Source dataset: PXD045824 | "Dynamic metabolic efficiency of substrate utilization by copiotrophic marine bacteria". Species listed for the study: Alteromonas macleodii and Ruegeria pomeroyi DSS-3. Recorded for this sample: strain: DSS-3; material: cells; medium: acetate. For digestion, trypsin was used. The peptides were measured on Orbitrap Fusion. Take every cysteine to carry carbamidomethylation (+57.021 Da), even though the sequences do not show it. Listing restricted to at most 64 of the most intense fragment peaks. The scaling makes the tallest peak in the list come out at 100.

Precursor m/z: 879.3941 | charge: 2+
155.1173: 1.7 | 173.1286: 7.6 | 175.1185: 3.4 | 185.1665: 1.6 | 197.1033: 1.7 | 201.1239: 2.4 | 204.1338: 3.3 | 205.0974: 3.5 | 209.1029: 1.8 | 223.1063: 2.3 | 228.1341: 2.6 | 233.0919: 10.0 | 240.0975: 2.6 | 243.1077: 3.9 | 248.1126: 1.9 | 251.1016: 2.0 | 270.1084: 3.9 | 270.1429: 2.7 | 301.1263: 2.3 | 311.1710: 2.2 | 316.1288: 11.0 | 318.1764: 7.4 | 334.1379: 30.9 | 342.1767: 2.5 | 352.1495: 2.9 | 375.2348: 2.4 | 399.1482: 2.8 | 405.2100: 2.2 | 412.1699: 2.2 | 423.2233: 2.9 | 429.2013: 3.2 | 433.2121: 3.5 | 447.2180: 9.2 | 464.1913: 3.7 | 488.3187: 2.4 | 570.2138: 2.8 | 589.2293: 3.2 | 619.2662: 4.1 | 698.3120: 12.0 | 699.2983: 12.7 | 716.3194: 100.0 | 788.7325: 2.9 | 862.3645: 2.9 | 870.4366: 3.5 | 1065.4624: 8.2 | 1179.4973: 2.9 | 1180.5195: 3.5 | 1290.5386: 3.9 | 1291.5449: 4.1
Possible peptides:
  YSTVQNWYPGDENGK, 0.99
Modifications: none
Molecular formula: C78H108N20O27
Theoretical neutral mass: 1756.7693 Da
Precursor error: +2.5 ppm
Share of listed intensity explained: 79%
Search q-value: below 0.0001
Observed mass: 1756.774 Da
Stretches of unproven order: Y1-S2, V4-Q5, W7-Y8, G10-D11, G14-K15
Identified fragments: TV-CO internal = 173.13 | TV internal = 201.12 | y2 = 204.13 | a2 = 223.11 | VQ internal = 228.13 | b2-H2O = 233.09 | QN internal = 243.11 | b2 = 251.10 | PGD internal = 270.11 | NW internal = 301.13 | y3 = 318.18 | b3-H2O = 334.14 | VQN internal = 342.18 | b3 = 352.15 | PGDE internal = 399.15 | y4 = 447.22 | NWY internal = 464.19 | PGDENG internal = 570.21 | y6 = 619.27 | y7-H2O = 698.31 | y7-NH3 = 699.30 | y7 = 716.32 | b7-NH3 = 862.36 | y9 = 1065.46 | y10 = 1179.50 | y11-NH3 = 1290.54 | y11-NH3 13C = 1291.54